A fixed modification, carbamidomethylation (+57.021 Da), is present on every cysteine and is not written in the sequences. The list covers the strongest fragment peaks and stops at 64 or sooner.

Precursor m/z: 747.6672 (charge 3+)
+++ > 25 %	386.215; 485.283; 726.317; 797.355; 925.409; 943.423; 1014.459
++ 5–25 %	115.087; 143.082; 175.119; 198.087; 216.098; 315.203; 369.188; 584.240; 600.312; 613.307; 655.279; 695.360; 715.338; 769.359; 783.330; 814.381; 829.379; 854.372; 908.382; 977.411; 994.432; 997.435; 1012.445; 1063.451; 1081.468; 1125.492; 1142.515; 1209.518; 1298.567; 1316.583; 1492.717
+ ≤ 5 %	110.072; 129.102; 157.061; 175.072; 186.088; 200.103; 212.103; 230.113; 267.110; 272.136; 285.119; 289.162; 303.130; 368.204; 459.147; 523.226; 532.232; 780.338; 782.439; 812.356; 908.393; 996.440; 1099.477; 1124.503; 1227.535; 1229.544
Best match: AASSSHNAAQSSQANNDDVPNR [0.99]
Modifications: none | Share of listed intensity explained: 86% | Backbone bonds with an ion: 17 of 21 | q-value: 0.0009 | Precursor neutral mass: 2239.980 Da | Residues the ladder does not order: S4-N7
Identified fragments: 110.07 (imm H), 115.09 (a2), 143.08 (b2), 157.06 (int SS-H2O), 175.07 (int SS), 175.12 (y1), 186.09 (int NA), 198.09 (int QS-H2O), 200.10 (int AQ), 212.10 (b3-H2O), 216.10 (int QS), 230.11 (b3), 272.14 (y2-NH3), 285.12 (int QSS-H2O), 289.16 (y2), 303.13 (int QSS), 368.20 (y3-H2O), 369.19 (y3-NH3), 386.22 (y3), 459.15 (int NNDD), 485.28 (y4), 523.23 (b6-H2O), 600.31 (y5), 655.28 (b7), 715.34 (y6), 726.32 (b8), 769.36 (a9), 797.36 (b9), 812.36 (y7-NH3), 829.38 (y7), 908.38 (b10-NH3), 925.41 (b10), 943.42 (y8), 994.43 (b11-H2O), 997.44 (y9-NH3), 1012.45 (b11), 1014.46 (y9), 1081.47 (b12-H2O), 1099.48 (b12), 1124.50 (y10-H2O), 1125.49 (y10-NH3), 1142.52 (y10), 1209.52 (b13-H2O), 1227.54 (b13), 1229.54 (y11), 1298.57 (b14), 1316.58 (y12)

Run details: The study's record names Spodoptera frugiperda and Trichoplusia ni. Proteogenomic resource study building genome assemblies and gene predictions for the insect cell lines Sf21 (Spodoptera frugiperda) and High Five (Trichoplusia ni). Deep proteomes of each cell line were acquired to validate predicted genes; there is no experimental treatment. Sample details: strain: Sf21; material: cells; extract: tryptic peptides, high pH reversed-phase prefractionated; method: MaxQuant Andromeda peak list, HCD FTMS. Digest: trypsin. These are deconvoluted peaks, so an ion of higher charge, the precursor included, can appear at its 1+ m/z.